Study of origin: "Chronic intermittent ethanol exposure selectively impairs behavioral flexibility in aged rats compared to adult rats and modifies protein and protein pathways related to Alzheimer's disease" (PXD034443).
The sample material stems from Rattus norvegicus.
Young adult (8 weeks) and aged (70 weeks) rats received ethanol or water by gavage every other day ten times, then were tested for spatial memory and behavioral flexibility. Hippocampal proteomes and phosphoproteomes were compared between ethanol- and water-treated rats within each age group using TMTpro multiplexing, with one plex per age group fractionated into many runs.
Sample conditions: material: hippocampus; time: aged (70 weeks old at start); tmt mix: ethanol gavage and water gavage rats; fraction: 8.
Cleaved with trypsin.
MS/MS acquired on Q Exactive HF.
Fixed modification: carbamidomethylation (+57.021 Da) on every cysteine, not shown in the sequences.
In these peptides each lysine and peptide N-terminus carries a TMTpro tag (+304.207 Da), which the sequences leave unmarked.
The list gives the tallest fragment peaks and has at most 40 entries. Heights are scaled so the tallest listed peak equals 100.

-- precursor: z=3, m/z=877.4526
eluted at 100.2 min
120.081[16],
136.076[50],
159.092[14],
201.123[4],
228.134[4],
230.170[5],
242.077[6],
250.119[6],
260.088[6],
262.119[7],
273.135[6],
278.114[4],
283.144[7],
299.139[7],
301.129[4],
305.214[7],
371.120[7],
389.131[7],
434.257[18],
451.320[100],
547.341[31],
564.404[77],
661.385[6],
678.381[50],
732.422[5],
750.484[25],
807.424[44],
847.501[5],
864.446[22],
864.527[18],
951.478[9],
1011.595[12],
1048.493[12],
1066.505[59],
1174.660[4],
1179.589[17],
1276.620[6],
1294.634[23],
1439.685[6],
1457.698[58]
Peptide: ELMEGSDLNYYFNWIK, high, 99%
Elemental formula: C110[13C]14H182N22[15N]4O34S | Theoretical neutral mass: 2629.3384 Da | Intensity explained: 83% | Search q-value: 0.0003 | From protein: V-type proton ATPase subunit H (Atp6v1h, A0A8I5ZWI2) | Position in protein: 154-169 | Species: Rattus norvegicus | Measured neutral mass: 2629.336 Da | Residues whose order the peaks leave open: N9-Y10
Assigned peaks:
- 120.081: Imm-F
- 136.076: Imm-Y
- 159.092: Imm-W
- 228.134: int LN
- 242.077: int GSD-H2O
- 250.119: int NY-CO
- 260.088: int GSD
- 262.119: int FN
- 273.135: int NW-CO
- 278.114: int NY
- 301.129: int NW
- 305.214: tag ion
- 389.131: int EGSD
- 434.257: b1
- 451.320: y1
- 547.341: b2
- 564.404: y2
- 678.381: b3
- 750.484: y3
- 807.424: b4
- 847.501: y4-NH3
- 864.446: b5
- 864.527: y4
- 951.478: b6
- 1011.595: y5
- 1048.493: b7-H2O
- 1066.505: b7
- 1174.660: y6
- 1179.589: b8